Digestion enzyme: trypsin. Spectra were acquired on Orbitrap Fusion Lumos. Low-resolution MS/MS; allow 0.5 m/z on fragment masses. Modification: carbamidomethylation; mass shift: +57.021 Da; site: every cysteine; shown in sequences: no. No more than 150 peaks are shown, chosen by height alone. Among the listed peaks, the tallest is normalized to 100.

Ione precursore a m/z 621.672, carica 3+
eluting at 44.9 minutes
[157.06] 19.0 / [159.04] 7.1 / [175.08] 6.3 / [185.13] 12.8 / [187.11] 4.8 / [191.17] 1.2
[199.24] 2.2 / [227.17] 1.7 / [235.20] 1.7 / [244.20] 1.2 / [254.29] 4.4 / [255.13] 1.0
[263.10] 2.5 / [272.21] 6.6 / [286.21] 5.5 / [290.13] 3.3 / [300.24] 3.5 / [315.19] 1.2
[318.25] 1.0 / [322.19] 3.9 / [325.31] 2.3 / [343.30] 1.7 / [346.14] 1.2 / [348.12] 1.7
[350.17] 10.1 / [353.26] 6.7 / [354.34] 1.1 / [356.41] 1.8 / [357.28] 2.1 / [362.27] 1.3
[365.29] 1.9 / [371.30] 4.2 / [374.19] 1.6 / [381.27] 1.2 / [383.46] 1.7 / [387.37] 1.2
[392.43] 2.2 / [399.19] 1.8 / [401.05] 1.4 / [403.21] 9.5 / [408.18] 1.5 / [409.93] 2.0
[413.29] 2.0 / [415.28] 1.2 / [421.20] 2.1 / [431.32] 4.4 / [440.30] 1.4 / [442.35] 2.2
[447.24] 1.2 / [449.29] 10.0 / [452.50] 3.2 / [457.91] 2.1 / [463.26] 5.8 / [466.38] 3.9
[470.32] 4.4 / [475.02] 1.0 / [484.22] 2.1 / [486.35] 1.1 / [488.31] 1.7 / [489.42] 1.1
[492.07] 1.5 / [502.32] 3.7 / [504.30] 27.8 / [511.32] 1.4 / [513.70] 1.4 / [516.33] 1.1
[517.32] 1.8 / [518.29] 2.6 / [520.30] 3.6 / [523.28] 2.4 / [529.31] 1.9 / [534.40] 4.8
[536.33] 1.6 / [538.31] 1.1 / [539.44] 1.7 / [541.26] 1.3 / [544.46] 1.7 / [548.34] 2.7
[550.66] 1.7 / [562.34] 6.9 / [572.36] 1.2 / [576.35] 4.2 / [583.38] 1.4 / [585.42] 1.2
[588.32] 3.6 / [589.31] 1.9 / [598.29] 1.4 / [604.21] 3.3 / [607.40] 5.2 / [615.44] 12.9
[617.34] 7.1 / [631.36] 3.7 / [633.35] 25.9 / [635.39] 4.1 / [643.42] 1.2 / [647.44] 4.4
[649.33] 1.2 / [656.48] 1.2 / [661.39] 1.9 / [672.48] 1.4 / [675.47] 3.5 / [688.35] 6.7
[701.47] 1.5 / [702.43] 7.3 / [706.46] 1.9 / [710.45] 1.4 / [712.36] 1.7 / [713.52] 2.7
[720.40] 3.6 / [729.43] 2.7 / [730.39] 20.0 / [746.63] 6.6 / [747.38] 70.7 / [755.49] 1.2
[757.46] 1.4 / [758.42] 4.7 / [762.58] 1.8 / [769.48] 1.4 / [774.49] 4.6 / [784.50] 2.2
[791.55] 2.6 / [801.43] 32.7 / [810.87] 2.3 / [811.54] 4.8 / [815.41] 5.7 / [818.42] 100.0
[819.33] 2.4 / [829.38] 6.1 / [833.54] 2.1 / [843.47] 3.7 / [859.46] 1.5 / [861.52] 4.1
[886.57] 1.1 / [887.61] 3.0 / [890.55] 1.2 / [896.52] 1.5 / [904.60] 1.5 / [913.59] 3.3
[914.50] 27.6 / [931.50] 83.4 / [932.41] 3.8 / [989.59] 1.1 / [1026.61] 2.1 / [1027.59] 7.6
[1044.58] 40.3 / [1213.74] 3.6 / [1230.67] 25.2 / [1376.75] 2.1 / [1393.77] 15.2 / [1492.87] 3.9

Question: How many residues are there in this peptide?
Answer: Its length is 16 residues.

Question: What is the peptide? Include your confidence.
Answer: ALSVVYWLLANETLDR
Probability correct: 99%

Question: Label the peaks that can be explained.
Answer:
  157.06 a2 or y1-H2O
  159.04 imm(W)
  175.08 y1
  185.13 b2
  272.21 b3
  290.13 y2
  353.26 b4-H2O
  354.34 b4-H2O iso1
  371.30 b4
  403.21 y3
  442.35 a5
  466.38 y8(2+)
  470.32 b5
  504.30 y4
  633.35 y5 or b6
  729.43 y6-H2O
  730.39 y6-NH3
  747.38 y6
  801.43 b7-H2O or y7-NH3
  818.42 y7
  914.50 b8-H2O or y8-NH3
  931.50 y8
  1026.61 y9-H2O
  1044.58 y9
  1230.67 y10 or b11
  1393.77 y11
  1492.87 y12

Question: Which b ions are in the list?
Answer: b2, b3, b4 and b5.

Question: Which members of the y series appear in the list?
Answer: y1, y2, y3, y4, y6, y7, y8, y9, y11 and y12.

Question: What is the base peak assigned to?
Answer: The peak at m/z 818.42 comes from y7, that is, the last 7 residues (ANETLDR), charge 1+.